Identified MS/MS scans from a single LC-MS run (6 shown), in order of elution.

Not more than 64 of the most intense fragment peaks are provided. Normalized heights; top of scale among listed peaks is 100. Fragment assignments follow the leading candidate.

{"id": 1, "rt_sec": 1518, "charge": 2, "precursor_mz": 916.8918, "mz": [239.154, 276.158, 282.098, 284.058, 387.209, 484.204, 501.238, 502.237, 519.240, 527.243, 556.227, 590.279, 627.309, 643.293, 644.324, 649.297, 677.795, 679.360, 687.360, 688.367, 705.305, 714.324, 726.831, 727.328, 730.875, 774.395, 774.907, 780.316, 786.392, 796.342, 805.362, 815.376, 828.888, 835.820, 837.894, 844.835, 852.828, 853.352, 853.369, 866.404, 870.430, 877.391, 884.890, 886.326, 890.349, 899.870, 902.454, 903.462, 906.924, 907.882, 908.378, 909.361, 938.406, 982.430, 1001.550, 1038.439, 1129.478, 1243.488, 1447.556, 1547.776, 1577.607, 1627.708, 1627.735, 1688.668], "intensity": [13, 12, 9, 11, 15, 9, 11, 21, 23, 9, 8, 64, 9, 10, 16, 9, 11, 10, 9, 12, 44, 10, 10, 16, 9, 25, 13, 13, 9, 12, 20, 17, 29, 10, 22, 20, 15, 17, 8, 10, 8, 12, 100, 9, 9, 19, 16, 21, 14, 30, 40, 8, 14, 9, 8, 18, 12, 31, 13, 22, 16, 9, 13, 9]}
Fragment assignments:
mz,ion
276.158,y2 +EK
519.240,y4 +NE
590.279,y5 +A
705.305,y6 +D
1038.439,y9 +TTM
1447.556,y12 +DFM[Oxidation]
852.828,y14^2 +QE
501.238,b4
1243.488,b10
239.154,b2-H2O
484.204,b4-NH3
556.227,b9-NH3^2
884.890,precursor-CH4SO^2
907.882,precursor-H2O^2
908.378,precursor-NH3^2
First choice: KQEDFM[Oxidation]TTMDANEEK
Confidence in the match: 0.98
PTMs: oxidation on M6
Chemical formula: C74H117N19O31S2
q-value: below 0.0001
Organism: Homo sapiens

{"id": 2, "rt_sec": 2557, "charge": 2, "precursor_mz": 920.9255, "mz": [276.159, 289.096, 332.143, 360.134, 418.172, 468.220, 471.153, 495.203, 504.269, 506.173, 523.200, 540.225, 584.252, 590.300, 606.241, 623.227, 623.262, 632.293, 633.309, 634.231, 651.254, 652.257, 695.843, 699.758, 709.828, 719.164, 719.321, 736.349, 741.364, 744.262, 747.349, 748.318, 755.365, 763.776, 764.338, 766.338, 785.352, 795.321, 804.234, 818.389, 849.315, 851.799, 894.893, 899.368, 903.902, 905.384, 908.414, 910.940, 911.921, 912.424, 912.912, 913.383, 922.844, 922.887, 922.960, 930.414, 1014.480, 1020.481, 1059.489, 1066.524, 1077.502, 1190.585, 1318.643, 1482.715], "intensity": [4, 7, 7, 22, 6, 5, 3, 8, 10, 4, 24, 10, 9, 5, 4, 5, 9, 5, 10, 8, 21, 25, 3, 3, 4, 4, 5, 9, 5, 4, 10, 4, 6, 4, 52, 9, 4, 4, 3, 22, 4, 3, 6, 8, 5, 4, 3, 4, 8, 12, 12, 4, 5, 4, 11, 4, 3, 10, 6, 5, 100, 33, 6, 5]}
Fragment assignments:
mz,ion
276.159,y2 +EK
504.269,y4 +DL
633.309,y5 +E
747.349,y6 +N
818.389,y7 +A
1020.481,y9 +TT
1077.502,y10 +G
1190.585,y11 +I
1318.643,y12 +Q
741.364,y13^2 +Y
289.096,b3 +C[Propionamide]GG
360.134,b4 +A
523.200,b5 +Y
651.254,b6 +Q
764.338,b7 +I
1059.489,y10-H2O
634.231,b6-NH3
905.384,b9-NH3
495.203,a5
623.262,a6
736.349,a7
911.921,precursor-H2O^2
912.424,precursor-NH3^2
First choice: C[Propionamide]GGAYQIGTTANEDLEK
Confidence in the match: 0.99
PTMs: propionamide on C1
Chemical formula: C76H121N21O30S
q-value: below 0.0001
Organism: Homo sapiens

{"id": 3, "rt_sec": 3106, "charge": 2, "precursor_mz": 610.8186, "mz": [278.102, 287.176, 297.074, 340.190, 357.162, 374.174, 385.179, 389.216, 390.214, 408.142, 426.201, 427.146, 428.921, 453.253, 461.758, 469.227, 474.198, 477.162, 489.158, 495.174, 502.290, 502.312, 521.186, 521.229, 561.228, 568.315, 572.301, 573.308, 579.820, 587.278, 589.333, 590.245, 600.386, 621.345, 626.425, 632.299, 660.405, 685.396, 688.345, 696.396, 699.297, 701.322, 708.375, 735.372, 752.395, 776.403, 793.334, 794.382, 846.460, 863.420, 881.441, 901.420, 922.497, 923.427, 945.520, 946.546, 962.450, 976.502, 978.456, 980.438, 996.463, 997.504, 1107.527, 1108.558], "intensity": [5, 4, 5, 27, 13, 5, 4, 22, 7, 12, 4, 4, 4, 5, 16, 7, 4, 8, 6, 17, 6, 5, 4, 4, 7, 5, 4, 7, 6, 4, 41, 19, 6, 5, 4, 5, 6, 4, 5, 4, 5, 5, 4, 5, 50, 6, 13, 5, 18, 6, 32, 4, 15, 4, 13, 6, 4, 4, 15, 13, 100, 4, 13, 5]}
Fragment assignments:
mz,ion
660.405,y6
846.460,y8 +GE
945.520,y9 +V
561.228,b5
357.162,b3-H2O
First choice: C[Propionamide]TVGEITDALK
Confidence in the match: 0.90
PTMs: propionamide on C1
Chemical formula: C51H89N13O19S
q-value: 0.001
Organism: Homo sapiens

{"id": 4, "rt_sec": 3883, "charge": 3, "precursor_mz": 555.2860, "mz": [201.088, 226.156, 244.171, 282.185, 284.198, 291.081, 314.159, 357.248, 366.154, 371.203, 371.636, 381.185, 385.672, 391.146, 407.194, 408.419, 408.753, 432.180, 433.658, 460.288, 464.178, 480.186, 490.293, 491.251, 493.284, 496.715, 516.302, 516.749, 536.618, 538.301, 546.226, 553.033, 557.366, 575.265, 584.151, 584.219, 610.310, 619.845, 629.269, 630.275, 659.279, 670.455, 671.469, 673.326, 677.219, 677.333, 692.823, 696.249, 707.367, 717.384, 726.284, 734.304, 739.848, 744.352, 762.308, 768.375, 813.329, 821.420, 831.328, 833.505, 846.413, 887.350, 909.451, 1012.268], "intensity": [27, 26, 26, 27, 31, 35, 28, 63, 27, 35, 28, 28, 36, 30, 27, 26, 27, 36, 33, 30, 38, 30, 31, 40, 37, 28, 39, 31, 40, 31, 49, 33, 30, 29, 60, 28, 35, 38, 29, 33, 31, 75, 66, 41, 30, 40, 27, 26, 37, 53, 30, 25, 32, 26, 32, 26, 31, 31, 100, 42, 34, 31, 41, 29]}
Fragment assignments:
mz,ion
357.248,y3 +LPK
557.366,y5 +TV
670.455,y6 +I
833.505,y7 +Y
629.269,b6
831.328,b8 +DS
226.156,y2-H2O
408.753,y7-NH3^2
726.284,b7-H2O
813.329,b8-H2O
First choice: GDHTFADSYITVLPK
Confidence in the match: 0.90
PTMs: none
Chemical formula: C76H114N18O24
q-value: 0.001
Organism: Homo sapiens

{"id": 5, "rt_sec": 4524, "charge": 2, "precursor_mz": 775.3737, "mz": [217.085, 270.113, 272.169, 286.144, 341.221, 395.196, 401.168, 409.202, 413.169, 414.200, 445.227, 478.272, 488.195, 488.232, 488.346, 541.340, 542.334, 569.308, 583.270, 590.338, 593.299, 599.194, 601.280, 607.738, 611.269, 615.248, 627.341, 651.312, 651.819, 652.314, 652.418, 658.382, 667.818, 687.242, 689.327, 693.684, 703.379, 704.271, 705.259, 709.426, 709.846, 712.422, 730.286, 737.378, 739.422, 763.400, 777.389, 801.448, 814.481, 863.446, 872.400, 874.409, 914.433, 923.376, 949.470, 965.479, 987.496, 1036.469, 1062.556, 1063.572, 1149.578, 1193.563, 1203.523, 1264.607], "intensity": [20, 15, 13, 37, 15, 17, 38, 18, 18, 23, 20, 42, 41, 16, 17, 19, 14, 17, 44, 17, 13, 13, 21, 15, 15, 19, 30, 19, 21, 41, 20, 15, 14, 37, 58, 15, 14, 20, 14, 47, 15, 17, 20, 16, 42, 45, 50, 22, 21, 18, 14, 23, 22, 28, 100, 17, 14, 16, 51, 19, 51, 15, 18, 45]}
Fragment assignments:
mz,ion
478.272,y4
593.299,y5 +D
763.400,y7 +AV
949.470,y9 +GE
1062.556,y10 +L
1149.578,y11 +S
1264.607,y12 +D
286.144,b3 +DAV
401.168,b4 +D
488.195,b5 +S
601.280,b6 +L
1203.523,b12
583.270,b6-H2O
First choice: DAVDSLGEAVDMSIK
Confidence in the match: 0.99
PTMs: none
Chemical formula: C64H108N16O26S
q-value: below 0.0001
Organism: Homo sapiens

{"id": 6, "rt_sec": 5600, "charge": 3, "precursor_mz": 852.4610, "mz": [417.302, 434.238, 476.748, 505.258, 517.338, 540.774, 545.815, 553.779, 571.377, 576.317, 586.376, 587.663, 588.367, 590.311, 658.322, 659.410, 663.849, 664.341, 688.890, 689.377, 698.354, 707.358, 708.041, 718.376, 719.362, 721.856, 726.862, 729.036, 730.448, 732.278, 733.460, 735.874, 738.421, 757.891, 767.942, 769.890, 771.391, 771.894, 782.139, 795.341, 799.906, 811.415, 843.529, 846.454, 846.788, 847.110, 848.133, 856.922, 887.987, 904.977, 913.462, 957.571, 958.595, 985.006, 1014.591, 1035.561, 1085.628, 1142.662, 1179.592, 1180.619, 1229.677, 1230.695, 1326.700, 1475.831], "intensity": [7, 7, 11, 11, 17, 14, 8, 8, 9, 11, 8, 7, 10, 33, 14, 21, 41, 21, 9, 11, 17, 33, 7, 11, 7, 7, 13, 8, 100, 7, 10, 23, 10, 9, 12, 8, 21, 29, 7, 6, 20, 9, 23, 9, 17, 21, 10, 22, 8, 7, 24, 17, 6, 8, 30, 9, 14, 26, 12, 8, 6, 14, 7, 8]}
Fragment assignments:
mz,ion
517.338,y5
588.367,y6 +A
659.410,y7 +A
730.448,y8 +A
843.529,y9 +I
957.571,y10 +N
1014.591,y11 +G
1085.628,y12 +A
1142.662,y13 +G
1229.677,y14 +S
688.890,y15^2 +F
1475.831,y16 +V
738.421,y16^2
476.748,b9^2
505.258,b10^2 +G
540.774,b11^2 +A
1179.592,b12 +V
590.311,b12^2
1326.700,b13 +F
663.849,b13^2
707.358,b14^2 +S
735.874,b15^2 +G
771.391,b16^2 +A
799.906,b17^2 +G
856.922,b18^2 +N
913.462,b19^2 +I
698.354,b14-H2O^2
726.862,b15-H2O^2
846.454,precursor-H2O^3
846.788,precursor-NH3^3
771.894,b16^2 isotope
First choice: TKEQASHLGGAVFSGAGNIAAATGLVK
Confidence in the match: 0.99
PTMs: none
Chemical formula: C111H183N33O36
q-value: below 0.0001
Organism: Homo sapiens

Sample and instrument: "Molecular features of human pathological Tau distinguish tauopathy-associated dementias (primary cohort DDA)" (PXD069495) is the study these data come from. The sample was prepared from Homo sapiens. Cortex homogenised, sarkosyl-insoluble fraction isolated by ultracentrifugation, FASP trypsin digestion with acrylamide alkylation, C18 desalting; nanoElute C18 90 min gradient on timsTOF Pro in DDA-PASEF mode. The sample: material: cerebral cortex; clinical group: Alzheimer disease; extract: sarkosyl-insoluble fraction. Digestion of the proteins employed trypsin. Measured on timsTOF Pro.